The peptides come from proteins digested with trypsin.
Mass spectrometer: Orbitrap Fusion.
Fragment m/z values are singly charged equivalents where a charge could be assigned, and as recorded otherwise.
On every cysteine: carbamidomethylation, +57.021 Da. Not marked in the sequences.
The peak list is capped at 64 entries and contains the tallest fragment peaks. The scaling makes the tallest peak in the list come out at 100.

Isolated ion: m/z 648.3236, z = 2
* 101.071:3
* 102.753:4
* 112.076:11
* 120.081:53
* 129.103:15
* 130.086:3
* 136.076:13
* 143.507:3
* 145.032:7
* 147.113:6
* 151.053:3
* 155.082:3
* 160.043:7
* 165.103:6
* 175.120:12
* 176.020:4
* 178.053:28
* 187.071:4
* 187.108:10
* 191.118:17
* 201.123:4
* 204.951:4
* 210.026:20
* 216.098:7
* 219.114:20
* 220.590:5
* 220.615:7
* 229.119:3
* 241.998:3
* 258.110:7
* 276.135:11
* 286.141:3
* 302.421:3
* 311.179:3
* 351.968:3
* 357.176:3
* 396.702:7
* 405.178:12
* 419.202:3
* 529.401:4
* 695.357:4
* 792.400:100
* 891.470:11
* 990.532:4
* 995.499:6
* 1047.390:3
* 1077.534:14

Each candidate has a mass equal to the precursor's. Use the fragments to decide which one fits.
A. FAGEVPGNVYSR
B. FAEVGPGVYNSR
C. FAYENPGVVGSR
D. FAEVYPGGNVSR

A, i.e. FAGEVPGNVYSR.

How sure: 0.99
Assignments: 175.120 y1 +R; 792.400 y7; 396.702 y7++; 891.470 y8 +V; 1077.534 y10 +GE; 219.114 b2 +FA; 276.135 b3 +G; 405.178 b4 +E; 191.118 a2; 155.082 PG internal; 187.071 GE internal; 201.123 EV-CO internal; 229.119 EV internal; 258.110 AGE internal; 286.141 GEV internal; 357.176 AGEV internal; 120.081 imm(F); 136.076 imm(Y)